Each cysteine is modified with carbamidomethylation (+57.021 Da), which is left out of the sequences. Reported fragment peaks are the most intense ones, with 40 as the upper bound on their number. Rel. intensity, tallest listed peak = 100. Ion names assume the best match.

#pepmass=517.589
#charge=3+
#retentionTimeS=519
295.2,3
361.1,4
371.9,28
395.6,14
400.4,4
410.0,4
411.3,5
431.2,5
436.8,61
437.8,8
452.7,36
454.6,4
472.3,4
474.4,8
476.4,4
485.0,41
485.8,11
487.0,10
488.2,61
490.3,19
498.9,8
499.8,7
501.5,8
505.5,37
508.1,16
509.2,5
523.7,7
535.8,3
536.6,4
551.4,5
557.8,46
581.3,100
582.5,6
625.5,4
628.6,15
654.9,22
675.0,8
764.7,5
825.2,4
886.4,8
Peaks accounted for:
295.2  y6++
395.6  y8++
452.7  y9++
488.2  y10++
501.5  b10-H2O++
581.3  y12++
654.9  y13++
Match: EIM(ox)DAANNSGASVKK
ID confidence: 99%
Other contenders: nothing close
PTMs: oxidation on M3
Calculated mass: 1549.7406 Da
Cleavages seen: 6 of 14
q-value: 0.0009
From protein: Small ribosomal subunit protein uS7 (rpsG, A0A2T5IPA7)
Protein positions: 123-137
Protein's organism: Trichococcus patagoniensis

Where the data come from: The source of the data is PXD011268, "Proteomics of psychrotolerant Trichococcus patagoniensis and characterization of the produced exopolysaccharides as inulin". The sample comes from Trichococcus patagoniensis. Conditions of this sample: strain: DSM 18806T; material: cells; treatment: growth at 30 °C; extract: French press lysate, in-gel tryptic digest; fraction: gel slice d. Digest: trypsin. The fragmentation method was CID, and the measurements were made on LTQ Orbitrap. MS2 resolution: low (0.5 m/z tolerance).